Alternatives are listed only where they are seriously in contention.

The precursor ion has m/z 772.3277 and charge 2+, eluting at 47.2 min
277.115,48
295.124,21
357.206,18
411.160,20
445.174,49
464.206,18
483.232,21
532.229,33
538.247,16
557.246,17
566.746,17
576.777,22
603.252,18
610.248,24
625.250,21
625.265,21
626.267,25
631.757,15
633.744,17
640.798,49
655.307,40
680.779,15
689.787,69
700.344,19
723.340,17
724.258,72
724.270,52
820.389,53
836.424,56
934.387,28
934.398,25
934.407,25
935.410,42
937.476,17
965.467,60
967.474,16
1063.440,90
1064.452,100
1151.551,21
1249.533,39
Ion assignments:
y2 +EF 295.12
y4 +EW 610.25
y5 +I 723.34
y6 +P 820.39
b6 724.27
b7(2+) +P 411.16
b8 +I 934.41
b9 +E 1063.44
b9(2+) 532.23
b10 +W 1249.53
b10(2+) 625.27
b11(2+) +E 689.79
y2-H2O 277.12
b8-H3PO4 836.42
b9-H3PO4 965.47
b9-H3PO4(2+) 483.23
b10-H3PO4 1151.55
b11-H3PO4(2+) 640.80
b11-H2O(2+) 680.78
internal-EWE 445.17
internal-PIEWE 655.31
b9 13C 1064.45
Peptide: AAS[+79.9663]REEPIEWEF (high)
Formula: C66H95N16O25P
Matched intensity: 68%
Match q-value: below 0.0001
From protein: Homeobox protein cut-like 1 (CUX1, P39880)
Organism: Homo sapiens
Order taken from the database: A1-E6

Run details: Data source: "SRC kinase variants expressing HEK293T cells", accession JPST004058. Material from Homo sapiens was analysed. Recorded for this sample: strain: HEK293T; material: cell lysate; extract: TiO2 phosphopeptide enrichment. The protease used was trypsin.